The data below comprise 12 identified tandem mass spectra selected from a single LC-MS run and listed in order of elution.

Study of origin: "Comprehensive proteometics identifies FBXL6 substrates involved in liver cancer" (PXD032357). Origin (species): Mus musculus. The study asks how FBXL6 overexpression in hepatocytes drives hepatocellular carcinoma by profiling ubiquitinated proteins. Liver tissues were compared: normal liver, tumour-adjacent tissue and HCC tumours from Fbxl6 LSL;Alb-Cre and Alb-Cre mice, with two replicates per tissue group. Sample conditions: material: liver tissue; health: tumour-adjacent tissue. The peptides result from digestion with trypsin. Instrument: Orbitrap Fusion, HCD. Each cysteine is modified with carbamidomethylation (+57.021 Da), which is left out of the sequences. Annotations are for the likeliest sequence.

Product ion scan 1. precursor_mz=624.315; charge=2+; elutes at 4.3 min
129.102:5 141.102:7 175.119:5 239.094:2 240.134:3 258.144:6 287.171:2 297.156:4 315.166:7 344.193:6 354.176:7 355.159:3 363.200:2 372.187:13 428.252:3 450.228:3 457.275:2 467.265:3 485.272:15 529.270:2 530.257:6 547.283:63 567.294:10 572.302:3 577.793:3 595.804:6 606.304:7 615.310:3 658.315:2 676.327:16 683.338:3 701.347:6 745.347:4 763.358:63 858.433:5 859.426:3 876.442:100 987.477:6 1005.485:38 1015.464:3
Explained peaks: y1 at 175.12; y3 at 363.20; y4 at 450.23; y5 at 547.28; y6 at 676.33; y7 at 763.36; y8 at 876.44; y9 at 1005.49; b2 at 372.19; b3 at 485.27; b4 at 572.30; b5 at 701.35; y5-H2O at 529.27; y5-NH3 at 530.26; y6-H2O at 658.32; y7-H2O at 745.35; y8-H2O at 858.43; y9-H2O at 987.48; b2-H2O at 354.18; b2-NH3 at 355.16; b3-H2O at 467.27; b5-H2O at 683.34; a2 at 344.19; a3 at 457.28; precursor-H2O++ at 615.31
Match: K[+114.0429]ELSEPSSTR
Confidence in the match: 0.99
Alternatives: n/a

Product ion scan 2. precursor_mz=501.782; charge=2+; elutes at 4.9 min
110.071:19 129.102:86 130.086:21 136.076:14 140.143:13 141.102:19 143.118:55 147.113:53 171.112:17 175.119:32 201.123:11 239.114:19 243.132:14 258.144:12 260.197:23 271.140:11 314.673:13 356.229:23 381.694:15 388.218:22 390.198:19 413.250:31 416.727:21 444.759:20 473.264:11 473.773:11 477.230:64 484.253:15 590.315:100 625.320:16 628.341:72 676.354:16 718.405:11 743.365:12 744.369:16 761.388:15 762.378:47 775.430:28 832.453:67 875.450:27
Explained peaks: y1 at 147.11; y4 at 390.20; y5 at 477.23; y5++ at 239.11; y6 at 590.32; y7 at 832.45; y7++ at 416.73; y8++ at 473.26; b2 at 171.11; b3 at 413.25; y1-H2O at 129.10; y1-NH3 at 130.09; y2-H2O at 258.14; a2 at 143.12; internal LS at 201.12; internal LK[+114.0429] at 356.23
Match: GLK[+114.0429]LSGGEK
Confidence in the match: 0.99
Alternatives: n/a

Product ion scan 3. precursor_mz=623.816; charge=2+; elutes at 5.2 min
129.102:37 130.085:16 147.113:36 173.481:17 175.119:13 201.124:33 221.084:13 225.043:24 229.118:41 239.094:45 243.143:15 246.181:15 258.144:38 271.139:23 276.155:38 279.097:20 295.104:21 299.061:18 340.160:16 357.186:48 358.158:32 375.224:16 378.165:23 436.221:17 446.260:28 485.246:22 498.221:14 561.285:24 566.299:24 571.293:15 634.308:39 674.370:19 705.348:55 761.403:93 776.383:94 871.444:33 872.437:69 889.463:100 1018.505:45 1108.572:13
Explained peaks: y1 at 175.12; y4 at 634.31; y5 at 705.35; y6 at 776.38; y7 at 889.46; y8 at 1018.51; b2 at 229.12; b3 at 358.16; y7-NH3 at 872.44; a2 at 201.12
Match: VEEIAAGK[+114.0429]CR
Confidence in the match: 0.99
Alternatives: n/a

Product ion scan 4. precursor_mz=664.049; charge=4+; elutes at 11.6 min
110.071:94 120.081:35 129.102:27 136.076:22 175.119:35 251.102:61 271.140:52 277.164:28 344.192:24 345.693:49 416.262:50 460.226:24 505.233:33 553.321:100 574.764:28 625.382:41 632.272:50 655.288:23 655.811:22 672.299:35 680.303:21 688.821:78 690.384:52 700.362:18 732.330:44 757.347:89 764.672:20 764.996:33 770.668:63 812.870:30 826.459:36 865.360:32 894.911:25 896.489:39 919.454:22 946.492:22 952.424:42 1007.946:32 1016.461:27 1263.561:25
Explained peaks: y1 at 175.12; y3 at 416.26; y4 at 553.32; y4++ at 277.16; y5 at 690.38; y5++ at 345.69; y7 at 919.45; y7++ at 460.23; y9++ at 574.76; y10 at 1263.56; y10++ at 632.27; y11++ at 688.82; y12++ at 757.35; y12+++ at 505.23; y14++ at 894.91; y15++ at 952.42; y16++ at 1016.46; y17+++ at 732.33; y18+++ at 770.67; b2 at 344.19; b6 at 865.36; y11-NH3++ at 680.30; y13-NH3++ at 812.87; y16-NH3++ at 1007.95; immonium H at 110.07; immonium F at 120.08; immonium Y at 136.08
Match: TK[+114.0429]DYQDFQHLDNDNDHHQLR
Confidence in the match: 0.99
Alternatives: n/a

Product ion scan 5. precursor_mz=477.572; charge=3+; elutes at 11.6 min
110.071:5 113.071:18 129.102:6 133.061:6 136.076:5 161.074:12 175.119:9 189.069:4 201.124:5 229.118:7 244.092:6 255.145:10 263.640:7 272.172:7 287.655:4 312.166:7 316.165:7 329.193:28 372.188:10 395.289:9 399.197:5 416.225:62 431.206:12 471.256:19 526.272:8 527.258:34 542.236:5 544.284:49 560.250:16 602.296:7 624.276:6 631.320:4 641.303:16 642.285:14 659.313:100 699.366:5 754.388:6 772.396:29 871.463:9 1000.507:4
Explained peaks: y1 at 175.12; y2 at 272.17; y3 at 329.19; y4 at 416.23; y5 at 544.28; y8 at 871.46; y9 at 1000.51; b2 at 189.07; b3 at 431.21; b4 at 560.25; b5 at 659.31; b6 at 772.40; y2-NH3 at 255.15; y3-NH3 at 312.17; y4-NH3 at 399.20; y5-H2O at 526.27; y5-NH3 at 527.26; y5-H2O++ at 263.64; b4-H2O at 542.24; b5-H2O at 641.30; b5-NH3 at 642.29; b6-H2O at 754.39; a2 at 161.07; a5 at 631.32; internal EV-CO at 201.12; internal EV at 229.12; internal DQ at 244.09; internal K[+114.0429]E at 372.19; internal K[+114.0429]EV at 471.26; internal MK[+114.0429]EV at 602.30
Match: GMK[+114.0429]EVLDQSGPR
Confidence in the match: 0.99
Alternatives: n/a

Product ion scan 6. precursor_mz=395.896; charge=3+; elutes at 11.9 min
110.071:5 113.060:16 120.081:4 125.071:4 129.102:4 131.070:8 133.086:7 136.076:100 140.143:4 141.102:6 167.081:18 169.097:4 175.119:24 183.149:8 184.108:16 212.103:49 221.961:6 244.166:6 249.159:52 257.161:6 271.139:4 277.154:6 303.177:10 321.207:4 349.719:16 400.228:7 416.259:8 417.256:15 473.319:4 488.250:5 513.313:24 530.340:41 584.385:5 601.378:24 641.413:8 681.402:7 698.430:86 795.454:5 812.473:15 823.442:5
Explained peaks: y1 at 175.12; y2 at 417.26; y3 at 530.34; y4 at 601.38; y5 at 698.43; y5++ at 349.72; y6 at 812.47; b2 at 277.15; b4 at 488.25; y2-NH3 at 400.23; y3-NH3 at 513.31; y3-NH3++ at 257.16; y5-NH3 at 681.40; a2 at 249.16; internal PA-CO at 141.10; internal PA at 169.10; internal PN-CO at 184.11; internal PN at 212.10; immonium Y at 136.08
Match: YLPNPALK[+114.0429]R
Confidence in the match: 0.99
Alternatives: n/a

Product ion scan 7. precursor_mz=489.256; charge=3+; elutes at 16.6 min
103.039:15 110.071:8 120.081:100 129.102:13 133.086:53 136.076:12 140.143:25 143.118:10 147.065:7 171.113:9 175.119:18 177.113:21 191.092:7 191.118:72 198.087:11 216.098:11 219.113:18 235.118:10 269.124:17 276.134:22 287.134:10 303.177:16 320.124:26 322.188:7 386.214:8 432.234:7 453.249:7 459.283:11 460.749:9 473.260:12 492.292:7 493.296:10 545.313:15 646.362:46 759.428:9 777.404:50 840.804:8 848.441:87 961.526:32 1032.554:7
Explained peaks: y1 at 175.12; y3 at 303.18; y4 at 545.31; y5 at 646.36; y6 at 777.40; y7 at 848.44; y8 at 961.53; y9 at 1032.55; b2 at 219.11; b3 at 276.13; a2 at 191.12; internal GGT-H2O at 198.09; internal GGT at 216.10; internal GGTA at 287.13; immonium F at 120.08
Match: AFGGTALAMTK[+114.0429]GAR
Confidence in the match: 0.99
Alternatives: n/a

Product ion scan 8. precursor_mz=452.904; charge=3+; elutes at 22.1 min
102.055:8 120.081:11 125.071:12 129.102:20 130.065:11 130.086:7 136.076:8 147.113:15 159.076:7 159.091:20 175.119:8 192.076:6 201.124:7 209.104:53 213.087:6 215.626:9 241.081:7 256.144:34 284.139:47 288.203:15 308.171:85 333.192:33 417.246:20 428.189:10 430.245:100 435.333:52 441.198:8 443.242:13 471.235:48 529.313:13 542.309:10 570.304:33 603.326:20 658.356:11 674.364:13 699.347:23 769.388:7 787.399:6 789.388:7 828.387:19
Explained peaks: y1 at 147.11; y2 at 333.19; y3 at 430.25; y3++ at 215.63; y4 at 529.31; y5 at 658.36; y6 at 787.40; b2 at 209.10; b3 at 308.17; b4 at 471.24; b5 at 570.30; b6 at 699.35; b7 at 828.39; y1-H2O at 129.10; y1-NH3 at 130.09; y6-H2O at 769.39; a4 at 443.24; a5 at 542.31; internal PW-CO at 256.14; internal PW at 284.14; immonium E at 102.06; immonium Y at 136.08; immonium W at 159.09
Match: AHVYVEEVPWK
Confidence in the match: 0.99
Alternatives: n/a

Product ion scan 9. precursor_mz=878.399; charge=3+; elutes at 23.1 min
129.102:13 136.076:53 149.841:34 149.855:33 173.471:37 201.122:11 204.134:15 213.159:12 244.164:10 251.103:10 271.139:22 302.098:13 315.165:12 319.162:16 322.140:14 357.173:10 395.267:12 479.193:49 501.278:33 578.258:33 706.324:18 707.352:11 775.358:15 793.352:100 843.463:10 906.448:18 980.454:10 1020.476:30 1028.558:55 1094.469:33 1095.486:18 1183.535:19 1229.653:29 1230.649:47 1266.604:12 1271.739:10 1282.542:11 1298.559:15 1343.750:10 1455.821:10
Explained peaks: y2 at 204.13; y3 at 319.16; y4 at 479.19; y5 at 578.26; y6 at 706.32; y7 at 793.35; y8 at 906.45; y9 at 1020.48; y10 at 1183.54; y11 at 1298.56; b10 at 1094.47; y1-H2O at 129.10; b7-H2O at 775.36; internal LS at 201.12; internal GED at 302.10; internal NLS at 315.17; internal GTY at 322.14; immonium Y at 136.08
Match: AK[+114.0429]TGGTYGEDLGADYNLSQVCDGK
Confidence in the match: 0.90
Alternatives: n/a

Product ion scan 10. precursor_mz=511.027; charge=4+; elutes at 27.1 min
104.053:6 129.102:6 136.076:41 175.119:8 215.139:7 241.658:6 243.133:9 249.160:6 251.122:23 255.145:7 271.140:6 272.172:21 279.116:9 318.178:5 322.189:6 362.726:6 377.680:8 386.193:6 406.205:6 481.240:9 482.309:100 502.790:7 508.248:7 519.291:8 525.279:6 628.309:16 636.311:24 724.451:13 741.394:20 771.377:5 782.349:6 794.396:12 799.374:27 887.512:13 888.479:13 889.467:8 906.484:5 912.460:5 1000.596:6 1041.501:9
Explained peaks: y1 at 175.12; y2 at 272.17; y4 at 482.31; y4++ at 241.66; y5 at 724.45; y5++ at 362.73; y6 at 887.51; y7 at 1000.60; b3 at 322.19; b5 at 508.25; b6 at 636.31; b7 at 799.37; b8 at 912.46; b9 at 1041.50; y2-NH3 at 255.15; b7-NH3 at 782.35; a7 at 771.38; internal LE-CO at 215.14; internal LE at 243.13; internal LYK[+114.0429] at 519.29; immonium Y at 136.08
Match: ALHGEQYLELYK[+114.0429]PLPR
Confidence in the match: 0.99
Alternatives: n/a

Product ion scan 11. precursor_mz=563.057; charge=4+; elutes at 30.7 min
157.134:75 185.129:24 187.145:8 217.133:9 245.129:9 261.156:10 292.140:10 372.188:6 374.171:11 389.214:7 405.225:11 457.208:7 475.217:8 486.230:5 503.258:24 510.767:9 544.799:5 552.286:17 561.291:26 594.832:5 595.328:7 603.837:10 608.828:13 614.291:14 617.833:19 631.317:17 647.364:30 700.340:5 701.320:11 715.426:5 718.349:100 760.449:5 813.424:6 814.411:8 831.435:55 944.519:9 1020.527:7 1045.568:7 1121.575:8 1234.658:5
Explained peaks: y3 at 261.16; y4 at 389.21; y5 at 503.26; y6 at 631.32; y7 at 718.35; y8 at 831.44; y9 at 944.52; y10 at 1045.57; b2 at 185.13; y4-NH3 at 372.19; y5-NH3 at 486.23; y6-NH3 at 614.29; y7-H2O at 700.34; y7-NH3 at 701.32; y8-H2O at 813.42; y8-NH3 at 814.41; a2 at 157.13; internal PF-CO at 217.13; internal PF at 245.13; internal PGH at 292.14; internal PFE at 374.17; internal LPGH at 405.23; internal PFET at 475.22; internal PGHLK[+114.0429] at 647.36
Match: ALPGHLK[+114.0429]PFETLLSQNQGGK
Confidence in the match: 0.90
Alternatives: n/a

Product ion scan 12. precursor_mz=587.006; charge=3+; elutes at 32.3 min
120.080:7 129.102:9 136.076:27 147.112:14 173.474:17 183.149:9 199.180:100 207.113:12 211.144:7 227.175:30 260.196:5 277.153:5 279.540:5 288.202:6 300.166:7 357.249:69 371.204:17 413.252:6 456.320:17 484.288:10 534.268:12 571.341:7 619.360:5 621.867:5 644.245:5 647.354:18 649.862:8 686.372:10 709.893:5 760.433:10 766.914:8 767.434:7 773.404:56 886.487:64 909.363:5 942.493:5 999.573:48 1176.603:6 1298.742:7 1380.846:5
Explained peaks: y1 at 147.11; y2 at 260.20; y3 at 357.25; y4 at 456.32; y5 at 571.34; y6 at 686.37; y7 at 773.40; y8 at 886.49; y9 at 999.57; y11 at 1298.74; y11++ at 649.86; y13++ at 766.91; b2 at 227.18; b6 at 760.43; y1-H2O at 129.10; a2 at 199.18; internal PI-CO at 183.15; internal PI at 211.14; internal IY at 277.15; internal GK[+114.0429] at 300.17; internal AGK[+114.0429] at 371.20; internal GK[+114.0429]I at 413.25; internal AGK[+114.0429]I at 484.29; internal YAGK[+114.0429] at 534.27; immonium Y at 136.08
Match: LIYAGK[+114.0429]ILSDDVPIK
Confidence in the match: 0.99
Alternatives: n/a